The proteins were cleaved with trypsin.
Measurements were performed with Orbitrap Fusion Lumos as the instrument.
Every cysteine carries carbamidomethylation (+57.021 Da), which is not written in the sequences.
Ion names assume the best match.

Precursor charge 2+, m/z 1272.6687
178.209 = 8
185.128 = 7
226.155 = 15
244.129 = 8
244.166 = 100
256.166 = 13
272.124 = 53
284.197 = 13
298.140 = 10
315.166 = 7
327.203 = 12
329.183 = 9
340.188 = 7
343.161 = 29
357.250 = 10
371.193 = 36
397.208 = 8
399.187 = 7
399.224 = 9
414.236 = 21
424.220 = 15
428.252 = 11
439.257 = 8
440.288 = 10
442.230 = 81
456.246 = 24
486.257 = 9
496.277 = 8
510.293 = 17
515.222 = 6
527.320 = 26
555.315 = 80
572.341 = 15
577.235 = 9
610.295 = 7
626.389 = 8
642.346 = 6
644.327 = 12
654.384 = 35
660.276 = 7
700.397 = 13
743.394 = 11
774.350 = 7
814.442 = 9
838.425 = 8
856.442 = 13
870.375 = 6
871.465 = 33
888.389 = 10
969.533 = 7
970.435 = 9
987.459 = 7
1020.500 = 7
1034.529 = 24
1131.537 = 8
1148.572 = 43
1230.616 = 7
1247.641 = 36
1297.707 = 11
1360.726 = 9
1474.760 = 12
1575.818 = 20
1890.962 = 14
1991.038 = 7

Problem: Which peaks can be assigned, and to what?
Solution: y2 = 244.166, y3 = 357.250, y5 = 572.341, y6 = 700.397, y7 = 814.442, y8 = 871.465, y9 = 1034.529, y10 = 1148.572, y11 = 1247.641, y12 = 1360.726, y13 = 1474.760, y14 = 1575.818, y17 = 1890.962, b3 = 272.124, b4 = 371.193, b5 = 442.230, b6 = 555.315, b7 = 654.384, b9 = 856.442, b10 = 969.533, b13 = 1297.707, y2-18 = 226.155, y4-18 = 440.288, y10-17 = 1131.537, y11-17 = 1230.616, b5-18 = 424.220, b9-18 = 838.425, a3 = 244.129, a5 = 414.236, a6 = 527.320, a7 = 626.389, int(AL) = 185.128, int(GVV) = 256.166, int(VAL) = 284.197, int(NIV) = 327.203, int(ITN) = 329.183, int(TNIV) = 428.252

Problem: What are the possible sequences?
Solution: DGVVALVSDITNIVNYGNQNTIPK [confident]

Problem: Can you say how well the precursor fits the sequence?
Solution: By calculation the m/z is 1272.6688, which means an error of -0.1 ppm.